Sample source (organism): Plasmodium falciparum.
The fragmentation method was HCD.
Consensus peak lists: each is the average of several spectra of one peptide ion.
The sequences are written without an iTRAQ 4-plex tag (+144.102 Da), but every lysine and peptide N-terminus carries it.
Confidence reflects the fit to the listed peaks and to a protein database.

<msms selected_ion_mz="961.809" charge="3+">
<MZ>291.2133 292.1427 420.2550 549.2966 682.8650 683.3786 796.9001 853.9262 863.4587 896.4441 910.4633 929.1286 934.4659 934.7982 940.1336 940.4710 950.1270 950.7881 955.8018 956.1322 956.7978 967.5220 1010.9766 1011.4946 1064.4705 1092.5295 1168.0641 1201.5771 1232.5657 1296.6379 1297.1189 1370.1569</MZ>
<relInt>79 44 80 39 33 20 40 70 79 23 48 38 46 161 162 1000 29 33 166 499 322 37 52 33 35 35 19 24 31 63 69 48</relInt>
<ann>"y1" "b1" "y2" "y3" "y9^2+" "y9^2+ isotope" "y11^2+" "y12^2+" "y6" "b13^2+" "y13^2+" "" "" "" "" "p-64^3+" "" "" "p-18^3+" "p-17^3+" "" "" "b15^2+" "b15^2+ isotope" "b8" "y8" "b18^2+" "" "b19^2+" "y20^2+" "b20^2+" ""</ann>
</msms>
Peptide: M(ox)SSQNNEIINNNKNDTNVEEK - near certain
Molecular formula: C108[13C]9H195N34[15N]3O45S | Explained intensity: 74% | Residues whose order the peaks leave open: S2-I8, N14-D15, T16-V18